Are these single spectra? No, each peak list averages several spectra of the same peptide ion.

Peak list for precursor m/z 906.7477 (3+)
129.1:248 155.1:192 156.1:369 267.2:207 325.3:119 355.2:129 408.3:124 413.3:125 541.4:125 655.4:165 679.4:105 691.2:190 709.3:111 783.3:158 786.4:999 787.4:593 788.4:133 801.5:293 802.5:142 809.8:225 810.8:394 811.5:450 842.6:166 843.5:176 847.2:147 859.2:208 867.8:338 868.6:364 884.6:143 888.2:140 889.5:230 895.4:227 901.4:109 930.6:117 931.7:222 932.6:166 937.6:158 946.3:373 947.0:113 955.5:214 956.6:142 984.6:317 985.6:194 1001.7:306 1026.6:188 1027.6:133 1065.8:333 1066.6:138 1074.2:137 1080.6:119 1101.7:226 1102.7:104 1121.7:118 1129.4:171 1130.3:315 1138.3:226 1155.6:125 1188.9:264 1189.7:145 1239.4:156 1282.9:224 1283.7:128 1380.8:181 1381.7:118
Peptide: GPSTTQQQRPPC(+57.02)PQEAATQNQEQH
Conf.: high
Alternatives: none
Chemical formula: C109H172N38O42S | Share of listed intensity explained: 43% | Backbone bonds with an ion: 16 of 23 | Order taken from the database: G1-P2, P10-C12, P13-Q14, N20-Q21, E22-Q23
Peaks accounted for: 155.1 is b2; 156.1 is y1; 267.2 is y2-NH3; 325.3 is b4-H2O; 413.3 is y3; 541.4 is y4 or b10++; 655.4 is y5; 691.2 is y12++; 783.3 is y6; 811.5 is b8-NH3; 847.2 is b15++; 867.8 is y15++; 884.6 is y7; 946.3 is y16++; 955.5 is y8; 956.6 is y8 isotope; 984.6 is b9; 985.6 is b9 isotope; 1026.6 is y9; 1027.6 is y9 isotope; 1074.2 is y18++; 1080.6 is b20-H2O++; 1138.3 is y19++; 1155.6 is y10; 1188.9 is y20++; 1239.4 is y21++; 1282.9 is y22++; 1380.8 is y12; 1381.7 is y12 isotope

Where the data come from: Species sampled: Zea mays. MS/MS fragmentation: HCD. Low-resolution MS/MS; allow 0.5 m/z on fragment masses.